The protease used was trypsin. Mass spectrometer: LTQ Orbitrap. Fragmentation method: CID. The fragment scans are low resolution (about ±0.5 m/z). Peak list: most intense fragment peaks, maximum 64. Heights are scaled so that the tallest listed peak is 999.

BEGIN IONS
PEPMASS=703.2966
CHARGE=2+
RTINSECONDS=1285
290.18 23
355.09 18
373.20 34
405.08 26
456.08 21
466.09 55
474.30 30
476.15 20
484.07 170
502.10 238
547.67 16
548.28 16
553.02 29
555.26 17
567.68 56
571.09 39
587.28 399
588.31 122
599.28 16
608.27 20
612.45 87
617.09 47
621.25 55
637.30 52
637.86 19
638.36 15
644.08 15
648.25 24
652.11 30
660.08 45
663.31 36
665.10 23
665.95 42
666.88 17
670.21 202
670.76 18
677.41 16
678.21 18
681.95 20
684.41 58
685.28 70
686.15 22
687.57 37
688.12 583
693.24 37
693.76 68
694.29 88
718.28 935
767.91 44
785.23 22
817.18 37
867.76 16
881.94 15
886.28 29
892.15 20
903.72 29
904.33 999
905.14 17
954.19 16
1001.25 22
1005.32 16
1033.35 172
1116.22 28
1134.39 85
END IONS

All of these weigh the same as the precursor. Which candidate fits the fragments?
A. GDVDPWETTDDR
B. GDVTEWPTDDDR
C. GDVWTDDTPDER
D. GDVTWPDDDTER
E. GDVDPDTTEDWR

B, which is GDVTEWPTDDDR.

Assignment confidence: near certain, 99%
Peak labels: 290.18 y2 | 373.20 b4 | 405.08 y3 | 474.30 a5 | 484.07 b5-H2O | 502.10 b5 or y4-H2O | 567.68 y9++ | 621.25 y5 | 670.21 b6-H2O | 688.12 b6 | 694.29 p-H2O++ | 718.28 y6 | 785.23 b7 | 904.33 y7 | 905.14 y7 isotope | 1001.25 b9 | 1033.35 y8 | 1134.39 y9